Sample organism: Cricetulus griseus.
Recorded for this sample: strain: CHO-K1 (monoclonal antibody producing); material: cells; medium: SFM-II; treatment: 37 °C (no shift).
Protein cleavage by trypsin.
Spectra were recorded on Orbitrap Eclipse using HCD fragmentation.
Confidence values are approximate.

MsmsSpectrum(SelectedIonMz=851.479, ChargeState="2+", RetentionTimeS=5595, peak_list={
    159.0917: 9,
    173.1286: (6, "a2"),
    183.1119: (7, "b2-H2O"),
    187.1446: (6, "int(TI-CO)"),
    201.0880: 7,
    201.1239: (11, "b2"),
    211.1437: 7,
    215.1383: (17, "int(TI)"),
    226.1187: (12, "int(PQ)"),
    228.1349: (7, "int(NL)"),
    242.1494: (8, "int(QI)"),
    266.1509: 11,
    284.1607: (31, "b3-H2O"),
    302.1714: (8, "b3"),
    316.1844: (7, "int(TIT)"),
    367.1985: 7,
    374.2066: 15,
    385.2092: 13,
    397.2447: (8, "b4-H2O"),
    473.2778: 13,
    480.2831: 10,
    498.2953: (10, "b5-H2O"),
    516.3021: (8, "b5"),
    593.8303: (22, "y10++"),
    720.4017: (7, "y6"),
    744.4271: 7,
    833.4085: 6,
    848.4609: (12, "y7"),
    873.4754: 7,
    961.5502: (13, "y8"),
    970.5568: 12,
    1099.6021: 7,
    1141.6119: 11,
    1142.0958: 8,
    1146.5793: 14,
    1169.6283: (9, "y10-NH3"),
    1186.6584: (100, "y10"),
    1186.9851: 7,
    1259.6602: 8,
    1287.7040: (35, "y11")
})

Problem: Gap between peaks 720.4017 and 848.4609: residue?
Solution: That is a gap of 128.0592, so it matches glutamine (Q) (residue mass 128.0586).

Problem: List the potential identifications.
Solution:
#1 LSTITPQIQAFNLQK | almost certain